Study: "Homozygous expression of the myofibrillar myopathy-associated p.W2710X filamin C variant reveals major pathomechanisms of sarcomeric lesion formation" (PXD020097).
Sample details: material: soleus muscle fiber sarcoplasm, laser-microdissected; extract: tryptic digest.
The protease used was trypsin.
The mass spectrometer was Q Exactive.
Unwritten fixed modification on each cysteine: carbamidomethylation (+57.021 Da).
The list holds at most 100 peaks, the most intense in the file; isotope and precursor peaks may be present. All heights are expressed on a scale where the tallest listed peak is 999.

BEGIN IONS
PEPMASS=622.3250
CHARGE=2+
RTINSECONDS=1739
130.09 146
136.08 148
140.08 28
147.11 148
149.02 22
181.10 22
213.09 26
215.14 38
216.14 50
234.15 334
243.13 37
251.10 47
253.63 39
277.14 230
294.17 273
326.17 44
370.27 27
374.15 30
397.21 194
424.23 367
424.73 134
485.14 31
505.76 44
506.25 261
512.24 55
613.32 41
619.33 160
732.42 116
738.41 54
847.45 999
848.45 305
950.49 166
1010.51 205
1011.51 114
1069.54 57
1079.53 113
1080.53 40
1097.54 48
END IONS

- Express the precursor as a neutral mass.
  1242.635 Da, where the mass equals 2 times (m/z − 1.00728).

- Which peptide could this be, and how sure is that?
  HRPDLIDYSK
Chance of being right: 0.99
Other possibilities: none found

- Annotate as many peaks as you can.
  * 130.09 = y1-NH3
* 136.08 = Imm-Y
* 147.11 = y1
* 213.09 = int(PD)
* 216.14 = y2-H2O
* 234.15 = y2
* 251.10 = int(YS)
* 277.14 = b2-NH3
* 294.17 = b2
* 326.17 = int(PDL)
* 397.21 = y3
* 424.23 = b7^2
* 424.73 = b7^2 M+1
* 505.76 = b8^2
* 506.25 = b4
* 512.24 = y4
* 613.32 = prec-H2O^2
* 619.33 = b5
* 732.42 = b6
* 738.41 = y6
* 847.45 = b7
* 848.45 = b7 M+1
* 950.49 = y8
* 1010.51 = b8
* 1011.51 = b8 M+1
* 1069.54 = a9
* 1079.53 = b9-H2O
* 1080.53 = b9-H2O M+1
* 1097.54 = b9

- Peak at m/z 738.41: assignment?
  At m/z 738.41 the ion is y6, which denotes the last 6 residues (LIDYSK), charge 1+.

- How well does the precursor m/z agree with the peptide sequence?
  The m/z calculates to 622.3251, so the error is -0.2 ppm.

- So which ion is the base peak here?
  Assignment for m/z 847.45: b7, i.e. the first 7 residues (HRPDLID), charge 1+.